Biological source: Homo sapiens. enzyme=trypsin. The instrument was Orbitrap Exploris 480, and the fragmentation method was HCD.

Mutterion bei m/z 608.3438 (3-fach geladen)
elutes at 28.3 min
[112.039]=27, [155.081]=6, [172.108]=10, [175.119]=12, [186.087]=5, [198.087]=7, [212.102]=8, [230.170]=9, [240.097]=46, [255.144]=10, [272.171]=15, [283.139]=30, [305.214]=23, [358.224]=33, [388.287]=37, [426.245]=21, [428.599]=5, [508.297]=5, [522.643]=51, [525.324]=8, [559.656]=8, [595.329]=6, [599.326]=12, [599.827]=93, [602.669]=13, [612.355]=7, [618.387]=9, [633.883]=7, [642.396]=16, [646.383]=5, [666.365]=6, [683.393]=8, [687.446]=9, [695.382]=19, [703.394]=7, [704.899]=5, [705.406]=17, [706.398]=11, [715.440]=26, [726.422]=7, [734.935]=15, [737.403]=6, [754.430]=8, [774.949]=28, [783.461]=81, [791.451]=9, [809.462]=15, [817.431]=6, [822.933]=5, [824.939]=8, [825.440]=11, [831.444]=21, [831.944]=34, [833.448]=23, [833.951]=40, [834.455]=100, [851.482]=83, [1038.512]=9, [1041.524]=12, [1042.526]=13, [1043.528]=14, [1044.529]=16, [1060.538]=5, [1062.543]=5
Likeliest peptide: [Acetyl]-SQPGQK[TMTpro]PAASPRPR (secure, 99%)
Calculated monoisotopic mass: 1822.0134 Da
Backbone bonds with an ion: 10 of 13
Neutral mass: 1822.010 Da
Interpreted peaks: internal-PG (155.081), y1 (175.119), internal-GQ (186.087), b2-H2O (240.097), y2-NH3 (255.144), y2 (272.171), internal-QPG (283.139), whole tag (305.214), y8 2+ (426.245), y4-NH3 (508.297), y12 3+ (522.643), y4 (525.324), y5-NH3 (595.329), precursor-NH3 3+ (602.669), y5 (612.355), internal-GQK[TMTpro] (618.387), y9-NH3 2+ (633.883), y9 2+ (642.396), y6-NH3 (666.365), y6 (683.393), internal-PGQK[TMTpro] (715.440), y11-NH3 2+ (726.422), y11 2+ (734.935), y7-NH3 (737.403), y7 (754.430), y12-NH3 2+ (774.949), y12 2+ (783.461), y8-NH3 (834.455), y8 (851.482)